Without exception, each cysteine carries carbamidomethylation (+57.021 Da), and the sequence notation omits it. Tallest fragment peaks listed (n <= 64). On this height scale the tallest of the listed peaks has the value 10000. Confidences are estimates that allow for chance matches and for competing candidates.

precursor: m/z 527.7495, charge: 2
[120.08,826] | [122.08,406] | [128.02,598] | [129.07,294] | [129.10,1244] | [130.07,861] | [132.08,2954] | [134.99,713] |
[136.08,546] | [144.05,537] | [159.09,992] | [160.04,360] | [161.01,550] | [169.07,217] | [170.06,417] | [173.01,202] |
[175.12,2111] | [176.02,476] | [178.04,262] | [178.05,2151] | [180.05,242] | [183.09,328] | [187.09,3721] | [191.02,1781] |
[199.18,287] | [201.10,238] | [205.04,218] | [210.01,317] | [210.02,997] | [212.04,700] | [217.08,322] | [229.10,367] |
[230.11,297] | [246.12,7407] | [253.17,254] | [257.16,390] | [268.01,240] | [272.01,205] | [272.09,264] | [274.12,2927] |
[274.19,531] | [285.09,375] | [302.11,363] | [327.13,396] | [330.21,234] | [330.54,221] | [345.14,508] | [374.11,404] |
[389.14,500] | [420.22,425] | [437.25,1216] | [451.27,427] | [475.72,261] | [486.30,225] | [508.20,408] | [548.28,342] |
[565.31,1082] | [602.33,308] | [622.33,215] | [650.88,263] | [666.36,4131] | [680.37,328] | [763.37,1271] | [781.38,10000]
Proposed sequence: SWDTQYVR (confidence 99%)
Elemental formula: C47H67N13O15
Precursor mass error: -3.3 ppm
Share of listed intensity explained: 58%
Source protein: Rho GTPase-activating protein 29 (Arhgap29, Q8CGF1)
Position in protein: 1090-1097
Neutral mass: 1053.484 Da
Identified fragments:
ion	m/z
y_1 +R	175.12
y_2 +V	274.19
y_3 +Y	437.25
y_4 +Q	565.31
y_5 +T	666.36
y_6 +D	781.38
b_2 +SW	274.12
b_3 +D	389.14
y_2-NH3	257.16
y_3-NH3	420.22
y_4-NH3	548.28
y_6-H2O	763.37
y_7-NH3²⁺	475.72
a_2	246.12
int DT	217.08
int TQ	230.11
int WD	302.11
int DTQ-H2O	327.13
int DTQ	345.14
int DTQY	508.20
Imm-Y	136.08
Imm-W	159.09

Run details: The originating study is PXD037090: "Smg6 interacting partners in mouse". Derived from Mus musculus. Sample conditions: material: testis lysate; treatment: immunoprecipitation with anti-SMG7. Protein cleavage by trypsin. Tandem mass spectra were obtained on LTQ Orbitrap Elite by means of HCD fragmentation.